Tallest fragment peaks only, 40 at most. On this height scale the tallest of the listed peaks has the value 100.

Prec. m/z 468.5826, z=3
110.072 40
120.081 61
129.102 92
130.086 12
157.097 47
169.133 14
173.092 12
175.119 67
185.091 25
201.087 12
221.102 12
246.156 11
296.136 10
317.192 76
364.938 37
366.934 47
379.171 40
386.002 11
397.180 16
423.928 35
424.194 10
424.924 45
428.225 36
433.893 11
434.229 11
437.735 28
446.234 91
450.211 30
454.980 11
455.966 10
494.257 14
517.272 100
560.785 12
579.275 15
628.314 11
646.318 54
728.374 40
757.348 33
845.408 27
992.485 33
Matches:
1. ALARFAQEAEAAR (almost certain)
Modified residues: none
Formula: C60H98N20O19
Explained intensity: 50%
Backbone bonds with an ion: 8 of 12
Protein match: Neurofilament heavy polypeptide (NEFH, P12036)
Location: 201-213
Assigned peaks: y5 = 517.272, y4 = 446.234, y3 = 317.192, y1 = 175.119, immonium F = 120.081, y6 = 646.318, y7-NH3++ = 379.171, y4-H2O = 428.225, y9 = 992.485, y7-NH3 = 757.348, y8 = 845.408, int EA = 201.087, int EA-CO = 173.092, y2 = 246.156

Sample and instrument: Taxonomy: Homo sapiens. Peptides were generated by digestion with trypsin. Spectra were acquired by HCD fragmentation.